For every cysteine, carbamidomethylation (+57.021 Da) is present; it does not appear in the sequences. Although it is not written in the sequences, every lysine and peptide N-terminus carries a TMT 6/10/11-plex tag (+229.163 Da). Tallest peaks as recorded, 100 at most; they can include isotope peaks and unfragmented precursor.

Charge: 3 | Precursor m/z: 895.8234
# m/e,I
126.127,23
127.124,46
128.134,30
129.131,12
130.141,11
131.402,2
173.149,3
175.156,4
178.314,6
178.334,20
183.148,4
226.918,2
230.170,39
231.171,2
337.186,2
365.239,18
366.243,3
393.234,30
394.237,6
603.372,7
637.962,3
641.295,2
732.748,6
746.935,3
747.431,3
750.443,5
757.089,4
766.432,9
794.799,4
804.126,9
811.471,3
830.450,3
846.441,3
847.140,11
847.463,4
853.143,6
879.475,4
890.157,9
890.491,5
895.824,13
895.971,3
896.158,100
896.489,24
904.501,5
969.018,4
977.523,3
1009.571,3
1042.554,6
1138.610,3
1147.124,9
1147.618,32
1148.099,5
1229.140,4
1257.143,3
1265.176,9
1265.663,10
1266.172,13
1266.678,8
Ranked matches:
1. YPLFEGQETGKKETIEE - good, 90%
Molecular formula: C113[13C]12H196N23[15N]3O38; Calculated monoisotopic mass: 2684.4517 Da; Precursor mass error: -1.3 ppm; Intensity explained: 47%; Taxon: Homo sapiens; Neutral mass: 2684.448 Da; Residues the ladder does not order: P2-L3, G6-Q7, T9-K11, K12-E17
Labelled peaks: 127.124 [reporter ion], 230.170 [tag ion], 128.134 [reporter ion], 393.234 [b1], 126.127 [reporter ion], 365.239 [a1], 895.824 [prec+++], 129.131 [reporter ion], 130.141 [reporter ion], 890.157 [prec-NH3+++], 1147.124 [y16++], 603.372 [b3], 394.237 [b1 M+1], 750.443 [b4], 890.491 [prec-NH3+++ M+1], 879.475 [b5], 746.935 [y9++], 977.523 [y6], 747.431 [y9++ M+1], 1138.610 [y16-NH3++], 846.441 [b11-NH3++], 811.471 [y10++], 366.243 [a1 M+1], 231.171 [tag ion M+1]

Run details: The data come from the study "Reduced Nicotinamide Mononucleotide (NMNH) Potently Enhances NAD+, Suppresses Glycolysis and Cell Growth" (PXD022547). The sample comes from Homo sapiens. Experimental condition: material: cultured cells. Enzyme used for proteolysis: trypsin. The mass spectrometer used was Orbitrap Fusion Lumos, with HCD as the fragmentation method.